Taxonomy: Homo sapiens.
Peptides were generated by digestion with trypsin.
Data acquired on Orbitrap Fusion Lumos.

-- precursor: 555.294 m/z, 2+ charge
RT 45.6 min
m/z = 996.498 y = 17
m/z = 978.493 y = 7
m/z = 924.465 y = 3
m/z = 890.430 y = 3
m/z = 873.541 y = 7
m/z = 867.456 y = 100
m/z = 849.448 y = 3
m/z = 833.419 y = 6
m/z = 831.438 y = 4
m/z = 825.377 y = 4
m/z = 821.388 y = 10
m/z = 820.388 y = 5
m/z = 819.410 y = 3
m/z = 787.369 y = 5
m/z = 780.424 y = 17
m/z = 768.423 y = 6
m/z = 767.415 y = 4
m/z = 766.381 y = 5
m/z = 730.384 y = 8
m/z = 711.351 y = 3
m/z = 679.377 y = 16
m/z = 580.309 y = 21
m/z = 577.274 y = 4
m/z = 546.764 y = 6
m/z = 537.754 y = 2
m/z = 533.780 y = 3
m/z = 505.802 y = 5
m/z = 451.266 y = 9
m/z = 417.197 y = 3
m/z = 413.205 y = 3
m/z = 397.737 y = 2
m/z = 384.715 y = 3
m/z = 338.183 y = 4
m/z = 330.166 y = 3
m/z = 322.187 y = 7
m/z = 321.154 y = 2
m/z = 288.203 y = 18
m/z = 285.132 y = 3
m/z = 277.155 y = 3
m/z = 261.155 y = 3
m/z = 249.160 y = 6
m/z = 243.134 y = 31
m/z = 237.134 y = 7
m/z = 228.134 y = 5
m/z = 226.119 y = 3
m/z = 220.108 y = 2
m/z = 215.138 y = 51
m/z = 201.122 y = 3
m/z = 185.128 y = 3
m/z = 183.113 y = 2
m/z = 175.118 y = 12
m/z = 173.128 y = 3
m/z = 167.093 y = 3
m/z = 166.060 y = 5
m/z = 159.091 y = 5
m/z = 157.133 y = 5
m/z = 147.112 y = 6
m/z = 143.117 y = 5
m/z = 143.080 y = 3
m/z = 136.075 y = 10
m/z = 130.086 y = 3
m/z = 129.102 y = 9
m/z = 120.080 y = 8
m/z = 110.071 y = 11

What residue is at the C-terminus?
The residue is arginine (R).

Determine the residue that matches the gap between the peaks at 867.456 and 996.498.
The spacing comes out at 129.042. That corresponds to glutamate (E), residue mass 129.043.

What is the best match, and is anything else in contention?
1) LESTVEIYR (firm, 99%)

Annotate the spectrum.
Imm-Y 136.075 | internal-TV-CO 173.128 | y1 175.118 | internal-TV-H2O 183.113 | internal-TV 201.122 | a2 215.138 | b2 243.134 | internal-IY-CO 249.160 | internal-IY 277.155 | y2-NH3 321.154 | b3 330.166 | y2 338.183 | b4-H2O 413.205 | internal-ESTV 417.197 | y3 451.266 | y4 580.309 | y5 679.377 | y6 780.424 | y7-H2O 849.448 | y7 867.456 | y8-H2O 978.493 | y8 996.498

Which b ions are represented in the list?
b2 and b3.

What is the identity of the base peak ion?
The peak at m/z 867.456 is assigned to y7, which represents the last 7 residues (STVEIYR), charge 1+.

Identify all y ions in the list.
y1, y2, y3, y4, y5, y6, y7 and y8.

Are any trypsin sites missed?
No missed cleavages.